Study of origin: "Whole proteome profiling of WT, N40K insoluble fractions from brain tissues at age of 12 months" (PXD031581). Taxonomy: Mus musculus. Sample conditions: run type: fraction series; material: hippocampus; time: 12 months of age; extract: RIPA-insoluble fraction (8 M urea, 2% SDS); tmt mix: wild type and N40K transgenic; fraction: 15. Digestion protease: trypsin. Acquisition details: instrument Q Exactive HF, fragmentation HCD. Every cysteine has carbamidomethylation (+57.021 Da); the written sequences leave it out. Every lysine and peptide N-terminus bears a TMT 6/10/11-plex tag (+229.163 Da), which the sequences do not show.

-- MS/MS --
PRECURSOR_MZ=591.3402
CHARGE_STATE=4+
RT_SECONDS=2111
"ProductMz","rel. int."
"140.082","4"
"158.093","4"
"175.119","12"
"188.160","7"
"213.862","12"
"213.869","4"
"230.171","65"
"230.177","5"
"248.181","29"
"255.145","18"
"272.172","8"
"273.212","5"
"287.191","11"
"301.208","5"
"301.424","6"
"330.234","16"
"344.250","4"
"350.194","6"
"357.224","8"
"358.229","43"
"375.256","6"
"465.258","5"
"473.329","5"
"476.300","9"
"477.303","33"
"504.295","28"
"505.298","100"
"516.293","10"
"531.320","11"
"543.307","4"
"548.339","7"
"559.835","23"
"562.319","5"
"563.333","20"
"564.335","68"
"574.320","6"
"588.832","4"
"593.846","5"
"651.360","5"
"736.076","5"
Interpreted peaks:
y1+ 175.119
y2+ 272.172
y4+ 516.293
y7++ 531.320
y8++ 588.832
b1+ 301.208
b2+ 358.229
b8++ 593.846
b9++ 651.360
y1-NH3+ 158.093
y2-NH3+ 255.145
a1+ 273.212
a2+ 330.234
intact tag 230.171
ID: AGKPTASDDTSKPFPR
Chance of being right: 0.90
Modifications: only the fixed ones; Monoisotopic mass: 2361.3261 Da; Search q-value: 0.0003; Observed mass: 2361.332 Da